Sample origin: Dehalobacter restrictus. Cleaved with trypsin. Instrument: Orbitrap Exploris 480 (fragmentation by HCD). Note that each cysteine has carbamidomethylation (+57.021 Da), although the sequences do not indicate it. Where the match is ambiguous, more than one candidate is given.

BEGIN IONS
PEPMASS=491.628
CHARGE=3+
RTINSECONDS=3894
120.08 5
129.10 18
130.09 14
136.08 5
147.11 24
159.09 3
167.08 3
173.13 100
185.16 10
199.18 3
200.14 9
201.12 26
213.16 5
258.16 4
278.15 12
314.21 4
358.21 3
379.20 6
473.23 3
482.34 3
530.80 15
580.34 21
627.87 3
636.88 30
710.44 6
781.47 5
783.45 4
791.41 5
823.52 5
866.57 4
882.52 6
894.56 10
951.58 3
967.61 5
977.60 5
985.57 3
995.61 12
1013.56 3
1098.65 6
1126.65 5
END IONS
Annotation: 147.11 y1 +K | 278.15 y2 +M | 379.20 y3 +T | 791.41 y7 | 530.80 y9++ +IR | 580.34 y10++ +V | 636.88 y11++ +L | 201.12 b2 +SL | 314.21 b3 +L | 129.10 y1-H2O | 130.09 y1-NH3 | 627.87 y11-H2O++ | 173.13 a2 | 185.16 internal LV-CO | 213.16 internal LV | 482.34 internal LVIR
Best candidate: SLLVIRPMLATMK [very high, 99%]
Mods: none
Elemental formula: C66H121N17O16S2
Calculated monoisotopic mass: 1471.8619 Da
Intensity explained: 71%
Cleavages seen: 7 of 12
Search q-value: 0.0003
Protein match: Argininosuccinate lyase (argH, A0A857DGD9)
Measured neutral mass: 1471.862 Da
Order not fixed by the main ion series: S1-L2, I5-R6, P7-A10